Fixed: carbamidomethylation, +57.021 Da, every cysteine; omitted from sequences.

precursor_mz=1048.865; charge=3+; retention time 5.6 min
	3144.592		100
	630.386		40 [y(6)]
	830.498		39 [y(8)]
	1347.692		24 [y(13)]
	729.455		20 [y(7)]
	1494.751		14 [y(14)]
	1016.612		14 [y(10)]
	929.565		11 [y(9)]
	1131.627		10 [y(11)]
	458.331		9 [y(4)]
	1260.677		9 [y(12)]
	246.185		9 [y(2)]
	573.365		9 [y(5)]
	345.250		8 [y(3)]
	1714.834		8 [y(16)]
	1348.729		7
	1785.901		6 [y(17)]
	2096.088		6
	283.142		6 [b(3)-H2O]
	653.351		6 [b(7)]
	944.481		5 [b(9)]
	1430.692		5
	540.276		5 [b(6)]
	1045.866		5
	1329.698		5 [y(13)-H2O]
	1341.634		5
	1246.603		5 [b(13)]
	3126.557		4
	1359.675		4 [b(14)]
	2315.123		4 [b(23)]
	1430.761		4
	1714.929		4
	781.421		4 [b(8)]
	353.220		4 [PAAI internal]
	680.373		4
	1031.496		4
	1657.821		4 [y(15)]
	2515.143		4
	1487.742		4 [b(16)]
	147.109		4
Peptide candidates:
1) N[Deamidated]GKPAAIQYGTGSIAGYFSEDSVTVGDLVVK (0.90)
Modifications: deamidation on N1; Monoisotopic mass: 3143.5663 Da; Cleavages seen: 21 of 30; Precursor neutral mass: 3143.573 Da

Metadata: The study asks how abscisic acid signalling through protein phosphorylation changes during after-ripening, when barley seed dormancy is lost. Phosphoproteomes of embryos from barley grains were compared. Sample details: organism: Hordeum vulgare; material: seed embryo; extract: phosphopeptide enrichment (HAMMOC). Proteins were proteolysed with trypsin. These spectra were measured on TripleTOF 5600.